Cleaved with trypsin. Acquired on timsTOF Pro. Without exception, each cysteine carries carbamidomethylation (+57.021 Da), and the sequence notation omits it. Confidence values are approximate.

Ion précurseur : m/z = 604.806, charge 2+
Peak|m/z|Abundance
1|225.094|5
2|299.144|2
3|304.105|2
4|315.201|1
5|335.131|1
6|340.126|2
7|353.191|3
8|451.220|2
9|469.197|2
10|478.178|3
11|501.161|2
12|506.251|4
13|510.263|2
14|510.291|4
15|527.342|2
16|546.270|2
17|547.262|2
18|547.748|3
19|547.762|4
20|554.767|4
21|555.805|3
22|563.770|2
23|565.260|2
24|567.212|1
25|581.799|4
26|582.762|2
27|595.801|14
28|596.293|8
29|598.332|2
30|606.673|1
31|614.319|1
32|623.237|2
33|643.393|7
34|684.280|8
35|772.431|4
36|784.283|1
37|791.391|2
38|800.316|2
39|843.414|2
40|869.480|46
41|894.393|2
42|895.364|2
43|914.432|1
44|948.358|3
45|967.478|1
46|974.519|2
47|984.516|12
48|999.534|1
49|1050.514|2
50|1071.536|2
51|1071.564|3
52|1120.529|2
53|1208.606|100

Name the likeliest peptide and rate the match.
{"HSDPEGNALLR": "99%"}

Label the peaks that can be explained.
precursor = 1208.606, y8 = 869.480, precursor-H2O²⁺ = 595.801, y9 = 984.516, precursor-NH3²⁺ = 596.293, y6 = 643.393, b2 = 225.094, y7 = 772.431, b3 = 340.126, b6 = 623.237, y10 = 1071.536, y9-NH3 = 967.478

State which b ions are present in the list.
b2, b3 and b6.

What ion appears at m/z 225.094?
Ion b2 is the peak at m/z 225.094: the first 2 residues (HS), charge 1+.